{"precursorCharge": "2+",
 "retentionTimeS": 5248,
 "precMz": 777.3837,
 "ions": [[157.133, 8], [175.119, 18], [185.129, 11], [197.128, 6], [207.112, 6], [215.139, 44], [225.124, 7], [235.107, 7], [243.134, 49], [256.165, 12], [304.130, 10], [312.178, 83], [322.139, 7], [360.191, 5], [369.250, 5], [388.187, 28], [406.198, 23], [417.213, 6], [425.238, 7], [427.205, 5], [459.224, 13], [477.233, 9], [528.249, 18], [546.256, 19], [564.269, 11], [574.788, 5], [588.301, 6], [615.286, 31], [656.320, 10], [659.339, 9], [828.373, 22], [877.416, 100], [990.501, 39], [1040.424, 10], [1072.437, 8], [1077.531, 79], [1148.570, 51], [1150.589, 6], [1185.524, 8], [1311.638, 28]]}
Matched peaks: y1 (175.119); y2 (312.178); y3 (427.205); y4 (528.249); y5 (615.286); y7 (877.416); y8 (990.501); y9 (1077.531); y10 (1148.570); y10++ (574.788); y11 (1311.638); y11++ (656.320); b2 (243.134); b3 (406.198); b4 (477.233); b5 (564.269); b2-H2O (225.124); b3-H2O (388.187); b4-H2O (459.224); b5-H2O (546.256); b6-H2O (659.339); a2 (215.139); internal YA-CO (207.112); internal YA (235.107); internal YAS-H2O (304.130); internal YAS (322.139)
Best match: ELYASIVYSTDHR 99%
Chemical formula: C69H104N18O23
Share of listed intensity explained: 85%
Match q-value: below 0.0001
Protein match: Succinyl-CoA ligase beta subunit (sucC1, O67330)
Taxon: Aquifex aeolicus
Precursor neutral mass: 1552.753 Da

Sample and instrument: The origin of the sample is Aquifex aeolicus. Sample conditions: strain: VF5; material: cells; medium: SME mineral medium with thiosulfate under H2/CO2; time: late exponential phase; extract: total protein extract (5% SDS), S-Trap digestion. The protein sample was treated with trypsin for digestion. Instrument used: Q Exactive. Fragmentation used: HCD.